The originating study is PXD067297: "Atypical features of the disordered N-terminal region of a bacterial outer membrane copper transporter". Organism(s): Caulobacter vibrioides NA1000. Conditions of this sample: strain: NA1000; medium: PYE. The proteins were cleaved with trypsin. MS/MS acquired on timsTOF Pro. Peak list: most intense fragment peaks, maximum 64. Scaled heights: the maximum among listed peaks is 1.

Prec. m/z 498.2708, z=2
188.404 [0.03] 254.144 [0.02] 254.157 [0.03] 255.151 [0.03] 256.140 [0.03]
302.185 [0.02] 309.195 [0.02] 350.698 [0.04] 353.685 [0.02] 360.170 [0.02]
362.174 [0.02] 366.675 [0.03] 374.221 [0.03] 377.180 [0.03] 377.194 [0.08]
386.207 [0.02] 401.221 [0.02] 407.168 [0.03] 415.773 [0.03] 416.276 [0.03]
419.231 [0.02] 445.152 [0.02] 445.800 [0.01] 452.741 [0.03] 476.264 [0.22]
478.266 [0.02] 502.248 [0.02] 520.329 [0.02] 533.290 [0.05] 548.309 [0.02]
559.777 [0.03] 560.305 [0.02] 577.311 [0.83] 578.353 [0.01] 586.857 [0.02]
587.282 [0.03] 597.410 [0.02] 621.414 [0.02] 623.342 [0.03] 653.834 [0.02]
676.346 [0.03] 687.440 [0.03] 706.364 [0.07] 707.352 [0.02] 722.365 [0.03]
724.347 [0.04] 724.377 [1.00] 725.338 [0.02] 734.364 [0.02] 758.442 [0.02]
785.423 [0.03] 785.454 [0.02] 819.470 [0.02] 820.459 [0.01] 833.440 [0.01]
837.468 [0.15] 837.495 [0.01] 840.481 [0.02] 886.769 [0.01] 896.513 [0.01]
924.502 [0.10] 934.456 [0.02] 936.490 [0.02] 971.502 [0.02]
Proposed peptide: ASLFTVMAR
Reliability: almost certain
Modified residues: none
Elemental formula: C44H74N12O12S
Monoisotopic mass: 994.5270 Da
Mass error: +0.1 ppm
Share of listed intensity explained: 68%
Cleavages seen: 6 of 8
Source protein: Acyl-CoA dehydrogenase, short-chain specific (CCNA_00436, A0A0H3C4N6)
Location: 162-170
Order not shown by the fragments: M7-R9
Assigned peaks:
188.404 [0.03] [unassigned] 254.144 [0.02] [unassigned] 254.157 [0.03] [unassigned] 255.151 [0.03] [unassigned] 256.140 [0.03] [unassigned]
302.185 [0.02] [unassigned] 309.195 [0.02] [unassigned] 350.698 [0.04] [unassigned] 353.685 [0.02] [y6-H2O++] 360.170 [0.02] [y3-NH3]
362.174 [0.02] [unassigned] 366.675 [0.03] [unassigned] 374.221 [0.03] [unassigned] 377.180 [0.03] [unassigned] 377.194 [0.08] [y3]
386.207 [0.02] [unassigned] 401.221 [0.02] [b4-H2O] 407.168 [0.03] [unassigned] 415.773 [0.03] [unassigned] 416.276 [0.03] [unassigned]
419.231 [0.02] [b4] 445.152 [0.02] [unassigned] 445.800 [0.01] [unassigned] 452.741 [0.03] [unassigned] 476.264 [0.22] [y4]
478.266 [0.02] [unassigned] 502.248 [0.02] [unassigned] 520.329 [0.02] [unassigned] 533.290 [0.05] [unassigned] 548.309 [0.02] [unassigned]
559.777 [0.03] [unassigned] 560.305 [0.02] [unassigned] 577.311 [0.83] [y5] 578.353 [0.01] [unassigned] 586.857 [0.02] [unassigned]
587.282 [0.03] [unassigned] 597.410 [0.02] [unassigned] 621.414 [0.02] [unassigned] 623.342 [0.03] [unassigned] 653.834 [0.02] [unassigned]
676.346 [0.03] [unassigned] 687.440 [0.03] [unassigned] 706.364 [0.07] [y6-H2O] 707.352 [0.02] [y6-NH3] 722.365 [0.03] [unassigned]
724.347 [0.04] [unassigned] 724.377 [1.00] [y6] 725.338 [0.02] [unassigned] 734.364 [0.02] [unassigned] 758.442 [0.02] [unassigned]
785.423 [0.03] [unassigned] 785.454 [0.02] [unassigned] 819.470 [0.02] [y7-H2O] 820.459 [0.01] [unassigned] 833.440 [0.01] [unassigned]
837.468 [0.15] [y7] 837.495 [0.01] [unassigned] 840.481 [0.02] [unassigned] 886.769 [0.01] [unassigned] 896.513 [0.01] [unassigned]
924.502 [0.10] [y8] 934.456 [0.02] [unassigned] 936.490 [0.02] [unassigned] 971.502 [0.02] [unassigned]